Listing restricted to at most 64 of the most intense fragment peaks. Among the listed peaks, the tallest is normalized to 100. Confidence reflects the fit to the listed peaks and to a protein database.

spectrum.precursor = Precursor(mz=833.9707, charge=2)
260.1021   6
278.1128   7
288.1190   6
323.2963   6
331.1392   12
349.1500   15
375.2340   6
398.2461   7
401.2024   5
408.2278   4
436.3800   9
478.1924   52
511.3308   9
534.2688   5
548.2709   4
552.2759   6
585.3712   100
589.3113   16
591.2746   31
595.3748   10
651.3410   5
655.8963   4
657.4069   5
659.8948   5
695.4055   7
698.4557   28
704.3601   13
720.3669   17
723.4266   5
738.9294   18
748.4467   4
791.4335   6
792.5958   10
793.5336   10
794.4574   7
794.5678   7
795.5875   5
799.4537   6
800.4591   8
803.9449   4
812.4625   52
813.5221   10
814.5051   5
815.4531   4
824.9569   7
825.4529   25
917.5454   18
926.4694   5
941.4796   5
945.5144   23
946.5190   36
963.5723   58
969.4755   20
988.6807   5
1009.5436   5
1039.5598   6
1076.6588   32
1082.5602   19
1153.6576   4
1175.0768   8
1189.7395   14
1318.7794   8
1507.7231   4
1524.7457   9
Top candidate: (+43.01)-FSAELIQHIPLSLR, probability 99%
Modified residues: carbamylation on the N-terminus; Matched intensity: 58%; Cleavages seen: 9 of 13; Organism: Homo sapiens; Residues the ladder does not order: Q7-H8, P10-L11, S12-R14
Peak labels:
y5+: 585.3712
y8+: 963.5723
b4+: 478.1924
y9+: 1076.6588
b5+: 591.2746
y6+: 698.4557
precursor-NH3++: 825.4529
b8+: 969.4755
b9+: 1082.5602
y13++: 738.9294
b3+: 349.1500
y10+: 1189.7395
b6+: 704.3601
b3-H2O+: 331.1392
y10++: 595.3748
y11+: 1318.7794
precursor-H2O++: 824.9569
b2+: 278.1128
y3+: 375.2340
internal SAE: 288.1190
b2-H2O+: 260.1021
y11++: 659.8948
internal SAEL: 401.2024
a8+: 941.4796

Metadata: The sample comes from Homo sapiens. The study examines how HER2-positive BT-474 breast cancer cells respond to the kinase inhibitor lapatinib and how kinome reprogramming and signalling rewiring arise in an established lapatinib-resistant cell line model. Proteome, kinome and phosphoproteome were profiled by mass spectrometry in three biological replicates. Sample details: strain: BT-474; material: cultured breast cancer cells; extract: full proteome, hydrophilic strong anion exchange fractionation; fraction: 7. The proteins had been digested by trypsin. Fragmented by HCD.